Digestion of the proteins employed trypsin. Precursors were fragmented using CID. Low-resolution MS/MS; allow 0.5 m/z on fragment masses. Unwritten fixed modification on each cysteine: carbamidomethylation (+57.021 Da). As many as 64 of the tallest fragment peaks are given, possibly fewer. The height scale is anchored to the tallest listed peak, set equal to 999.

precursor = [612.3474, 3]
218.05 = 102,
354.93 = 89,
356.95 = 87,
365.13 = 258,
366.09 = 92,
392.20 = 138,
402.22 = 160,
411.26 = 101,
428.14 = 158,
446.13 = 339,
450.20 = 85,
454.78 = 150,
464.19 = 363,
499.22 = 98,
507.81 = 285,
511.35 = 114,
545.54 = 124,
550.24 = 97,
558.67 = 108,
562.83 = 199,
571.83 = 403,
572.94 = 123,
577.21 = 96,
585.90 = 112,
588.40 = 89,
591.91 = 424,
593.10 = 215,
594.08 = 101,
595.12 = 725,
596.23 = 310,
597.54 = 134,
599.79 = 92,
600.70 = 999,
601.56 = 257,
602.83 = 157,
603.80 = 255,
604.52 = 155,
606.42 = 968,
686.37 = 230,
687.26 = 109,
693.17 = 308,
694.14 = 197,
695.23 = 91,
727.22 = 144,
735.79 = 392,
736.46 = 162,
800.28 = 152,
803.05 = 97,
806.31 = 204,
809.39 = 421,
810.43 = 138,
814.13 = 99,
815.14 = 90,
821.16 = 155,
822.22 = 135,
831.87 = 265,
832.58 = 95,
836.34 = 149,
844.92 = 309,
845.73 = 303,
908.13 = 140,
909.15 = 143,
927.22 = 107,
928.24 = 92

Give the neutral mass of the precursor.
Neutral mass: 1834.020 Da; formula: (m/z − 1.00728) × 3.

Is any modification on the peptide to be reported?
No, nothing to report.

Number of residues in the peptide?
It has 17 residues.

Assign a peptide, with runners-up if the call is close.
1. KLLSSLGDLSQTQVFAK (high, 99%)

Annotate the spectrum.
parent-H2O(3+) = 606.42; b15(2+) = 809.39; b11(2+) = 571.83; b14(2+) = 735.79; y4 = 464.19; y4-H2O = 446.13; b16(2+) = 844.92; y6 = 693.17; b10(2+) = 507.81; y3 = 365.13; b13(2+) = 686.37; y7 = 821.16; y8(2+) = 454.78; y9(2+) = 511.35; y2 = 218.05; y7(2+) = 411.26; y3 isotope = 366.09

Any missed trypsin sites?
Missed after K1; count 1.

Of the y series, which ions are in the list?
y2, y3, y4, y6, y7, y8 and y9.

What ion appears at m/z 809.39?
You are looking at b15(2+) at m/z 809.39, which corresponds to the first 15 residues (KLLSSLGDLSQTQVF), charge 2+.

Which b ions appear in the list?
b10, b11, b13, b14, b15 and b16.